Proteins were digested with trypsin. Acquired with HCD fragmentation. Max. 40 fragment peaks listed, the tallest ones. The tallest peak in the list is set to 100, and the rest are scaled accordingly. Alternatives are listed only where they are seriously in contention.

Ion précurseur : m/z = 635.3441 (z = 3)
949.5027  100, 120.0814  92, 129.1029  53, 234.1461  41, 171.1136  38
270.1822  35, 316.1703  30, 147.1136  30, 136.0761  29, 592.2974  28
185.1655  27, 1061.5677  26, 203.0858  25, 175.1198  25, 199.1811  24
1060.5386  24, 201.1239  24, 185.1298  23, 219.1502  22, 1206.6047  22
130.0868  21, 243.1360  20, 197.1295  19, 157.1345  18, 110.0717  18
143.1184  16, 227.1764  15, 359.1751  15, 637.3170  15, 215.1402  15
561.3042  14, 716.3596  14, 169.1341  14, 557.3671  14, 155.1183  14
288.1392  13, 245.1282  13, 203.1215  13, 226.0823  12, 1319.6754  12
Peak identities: 147.1136 is y1 +K; 234.1461 is y2 +S; 592.2974 is y5 +KDD; 949.5027 is y8 +PFI; 1206.6047 is y10 +EQ; 171.1136 is b2 +LG; 270.1822 is b3 +V; 129.1029 is y1-H2O; 130.0868 is y1-NH3; 288.1392 is y5-NH3^2+; 1060.5386 is y9-NH3; 143.1184 is a2; 157.1345 is internal AL-CO; 185.1298 is internal AL; 199.1811 is internal LL-CO; 203.0858 is internal MA; 215.1402 is internal LE-CO; 227.1764 is internal LL; 243.1360 is internal LE; 245.1282 is internal PF; 316.1703 is internal MAL; 359.1751 is internal GVMA; 716.3596 is internal PFIKDD; 120.0814 is immonium F
Hits:
* LGVMALLEQPFIKDDSK (0.99)
PTMs: none
Monoisotopic mass: 1903.0125 Da
Precursor mass error: -1.1 ppm
Share of listed intensity explained: 71%
Backbone bonds with an ion: 7 of 16
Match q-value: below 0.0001
Order taken from the database: L1-G2, M4-L7, E8-Q9, P10-I12, K13-D15